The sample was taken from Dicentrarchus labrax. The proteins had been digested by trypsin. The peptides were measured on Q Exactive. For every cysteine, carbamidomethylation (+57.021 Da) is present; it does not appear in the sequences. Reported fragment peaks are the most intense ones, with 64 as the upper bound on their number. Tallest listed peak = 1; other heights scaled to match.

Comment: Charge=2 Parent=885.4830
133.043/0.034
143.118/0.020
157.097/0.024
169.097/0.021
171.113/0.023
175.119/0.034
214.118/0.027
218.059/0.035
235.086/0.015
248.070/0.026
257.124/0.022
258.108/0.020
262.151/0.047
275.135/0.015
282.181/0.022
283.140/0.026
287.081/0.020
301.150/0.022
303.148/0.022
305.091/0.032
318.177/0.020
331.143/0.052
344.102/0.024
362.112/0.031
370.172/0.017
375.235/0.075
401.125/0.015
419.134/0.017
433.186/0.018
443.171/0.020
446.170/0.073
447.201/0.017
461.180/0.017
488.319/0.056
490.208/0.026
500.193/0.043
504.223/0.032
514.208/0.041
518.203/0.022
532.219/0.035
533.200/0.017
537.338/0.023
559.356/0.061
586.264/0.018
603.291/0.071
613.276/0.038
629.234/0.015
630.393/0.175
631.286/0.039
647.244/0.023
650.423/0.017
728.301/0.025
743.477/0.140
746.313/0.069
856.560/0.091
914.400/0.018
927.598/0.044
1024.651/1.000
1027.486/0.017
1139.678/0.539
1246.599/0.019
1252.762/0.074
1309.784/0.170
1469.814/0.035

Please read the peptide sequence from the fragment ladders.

Precursor at m/z 885.4830 and 2+, hence neutral mass 1768.951 Da.

y ions in order from the C-terminus, measured from water plus a proton (19.018):
y1 175.119: +156.101 = R
y2 262.151: +87.032 = S
y3 375.235: +113.084 = L/I
y4 488.319: +113.084 = L/I
y5 559.356: +71.037 = A
y6 630.393: +71.037 = A
y7 743.477: +113.084 = L/I
y8 856.560: +113.083 = L/I
y9 927.598: +71.038 = A
y10 1024.651: +97.053 = P
y11 1139.678: +115.027 = D
y12 1252.762: +113.084 = L/I
y13 1309.784: +57.022 = G
y14 1469.814: +160.030 = C(+57.02)
From the last y ion up to MH+: 300.14 = a gap, not read here

b ions read from the N-terminal end; the starting point is a proton (1.007):
b? 157.097: +156.090 = a gap that fits R, or G + V (order open)
b? 214.118: +57.021 = G
b? 301.150: +87.032 = S
b? 461.180: +160.030 = C(+57.02)
b? 518.203: +57.023 = G
b? 631.286: +113.083 = L/I
b? 746.313: +115.027 = D
b? 914.400: +168.087 = a gap that fits A + P (order open)
b? 1027.486: +113.086 = L/I

Result: <156.090>GSCGLDPALLAALLSR, incomplete where a mass is shown. L is written for L/I.

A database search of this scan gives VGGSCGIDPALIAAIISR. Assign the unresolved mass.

156.090: VG, 156.090 by calculation
Peptide mass: 1768.951 Da (calculated).

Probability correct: 99%
Labelled peaks: 133.043 imm C(cam), 143.118 int(GI-CO), 157.097 b2, 169.097 int(PA), 171.113 int(GI), 175.119 y1, 214.118 b3, 218.059 int(CG), 248.070 int(SC), 262.151 y2, 282.181 int(PAL), 283.140 b4-H2O, 287.081 int(GSC-H2O), 301.150 b4, 305.091 int(GSC), 331.143 int(CGI), 362.112 int(GGSC), 375.235 y3, 433.186 a5, 443.171 b5-H2O, 446.170 int(CGID), 461.180 b5, 488.319 y4, 490.208 a6, 500.193 b6-H2O, 518.203 b6, 537.338 int(PALIAA), 559.356 y5, 603.291 a7, 613.276 b7-H2O, 630.393 y6, 631.286 b7, 728.301 b8-H2O, 743.477 y7, 746.313 b8, 856.560 y8, 914.400 b10, 927.598 y9, 1024.651 y10, 1027.486 b11, 1139.678 y11, 1252.762 y12, 1309.784 y13, 1469.814 y14